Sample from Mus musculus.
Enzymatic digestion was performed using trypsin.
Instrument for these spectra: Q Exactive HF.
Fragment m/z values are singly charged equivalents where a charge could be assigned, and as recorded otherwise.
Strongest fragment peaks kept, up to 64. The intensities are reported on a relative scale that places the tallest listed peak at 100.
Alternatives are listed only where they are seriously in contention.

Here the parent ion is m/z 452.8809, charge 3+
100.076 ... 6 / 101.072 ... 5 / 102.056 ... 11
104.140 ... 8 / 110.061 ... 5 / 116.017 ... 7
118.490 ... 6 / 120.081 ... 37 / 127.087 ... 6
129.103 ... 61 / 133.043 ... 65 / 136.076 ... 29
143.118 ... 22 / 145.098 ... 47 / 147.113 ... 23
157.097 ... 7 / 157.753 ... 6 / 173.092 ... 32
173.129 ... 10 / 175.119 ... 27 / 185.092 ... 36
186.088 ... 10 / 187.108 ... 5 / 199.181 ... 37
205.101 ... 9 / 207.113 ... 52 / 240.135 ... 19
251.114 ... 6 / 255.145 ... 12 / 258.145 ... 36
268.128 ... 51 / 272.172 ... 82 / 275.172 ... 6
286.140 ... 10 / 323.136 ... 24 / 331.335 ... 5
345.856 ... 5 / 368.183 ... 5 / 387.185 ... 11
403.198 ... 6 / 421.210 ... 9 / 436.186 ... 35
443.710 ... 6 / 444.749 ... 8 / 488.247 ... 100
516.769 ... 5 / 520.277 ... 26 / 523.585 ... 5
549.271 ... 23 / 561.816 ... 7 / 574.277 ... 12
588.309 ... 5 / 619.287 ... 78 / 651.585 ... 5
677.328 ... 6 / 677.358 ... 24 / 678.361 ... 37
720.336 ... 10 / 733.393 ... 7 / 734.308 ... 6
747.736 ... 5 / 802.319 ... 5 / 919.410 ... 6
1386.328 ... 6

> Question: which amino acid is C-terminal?
Lysine, symbol K.

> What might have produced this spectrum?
{"KEYVC(+57.02)QLC(+57.02)EK": "99%"}

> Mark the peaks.
101.072 Q immonium | 102.056 E immonium | 129.103 y1-H2O | 133.043 C(cam) immonium | 136.076 Y immonium | 147.113 y1 | 240.135 b2-H2O | 258.145 b2 | 403.198 b3-H2O | 421.210 b3 | 436.186 y3 | 520.277 b4 | 549.271 y4 | 677.328 y5 | 919.410 y7-NH3

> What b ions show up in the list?
b2, b3 and b4.

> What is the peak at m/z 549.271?
That's y4 at m/z 549.271, in other words the last 4 residues (LCEK), charge 1+.

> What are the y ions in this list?
y1, y3, y4 and y5.

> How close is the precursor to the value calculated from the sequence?
We calculate m/z 452.8811, so the error is -0.4 ppm.